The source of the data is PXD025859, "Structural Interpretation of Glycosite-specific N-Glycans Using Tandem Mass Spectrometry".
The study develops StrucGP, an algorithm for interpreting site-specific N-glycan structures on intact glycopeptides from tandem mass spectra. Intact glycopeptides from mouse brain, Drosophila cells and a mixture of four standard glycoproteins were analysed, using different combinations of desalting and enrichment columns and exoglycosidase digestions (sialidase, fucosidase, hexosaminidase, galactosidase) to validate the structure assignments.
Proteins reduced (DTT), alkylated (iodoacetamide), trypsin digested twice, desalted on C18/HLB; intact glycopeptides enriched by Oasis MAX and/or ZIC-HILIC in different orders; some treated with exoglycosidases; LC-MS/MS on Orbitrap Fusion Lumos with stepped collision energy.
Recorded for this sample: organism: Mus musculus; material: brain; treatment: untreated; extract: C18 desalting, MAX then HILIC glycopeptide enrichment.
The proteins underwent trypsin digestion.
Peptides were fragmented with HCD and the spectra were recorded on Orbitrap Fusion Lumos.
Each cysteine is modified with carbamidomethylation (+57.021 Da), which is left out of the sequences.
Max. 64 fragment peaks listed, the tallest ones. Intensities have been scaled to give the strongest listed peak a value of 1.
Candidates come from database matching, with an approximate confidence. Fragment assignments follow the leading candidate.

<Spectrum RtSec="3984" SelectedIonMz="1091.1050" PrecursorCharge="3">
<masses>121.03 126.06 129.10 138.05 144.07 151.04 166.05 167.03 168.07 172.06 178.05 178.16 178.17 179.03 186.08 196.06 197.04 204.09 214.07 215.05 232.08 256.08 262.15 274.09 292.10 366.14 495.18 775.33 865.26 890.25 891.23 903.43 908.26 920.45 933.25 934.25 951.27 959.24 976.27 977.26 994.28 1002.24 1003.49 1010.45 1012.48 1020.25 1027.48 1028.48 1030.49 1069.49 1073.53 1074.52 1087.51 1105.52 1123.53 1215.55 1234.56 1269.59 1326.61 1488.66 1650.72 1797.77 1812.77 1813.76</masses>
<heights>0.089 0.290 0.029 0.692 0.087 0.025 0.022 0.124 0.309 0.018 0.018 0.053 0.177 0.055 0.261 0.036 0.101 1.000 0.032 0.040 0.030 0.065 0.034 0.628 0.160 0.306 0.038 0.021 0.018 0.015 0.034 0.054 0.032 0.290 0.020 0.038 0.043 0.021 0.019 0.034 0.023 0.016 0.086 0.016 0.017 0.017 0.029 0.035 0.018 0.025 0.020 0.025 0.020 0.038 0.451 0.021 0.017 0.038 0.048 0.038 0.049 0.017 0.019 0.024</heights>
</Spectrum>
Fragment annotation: -
First choice: unidentified
Observed mass: 3270.293 Da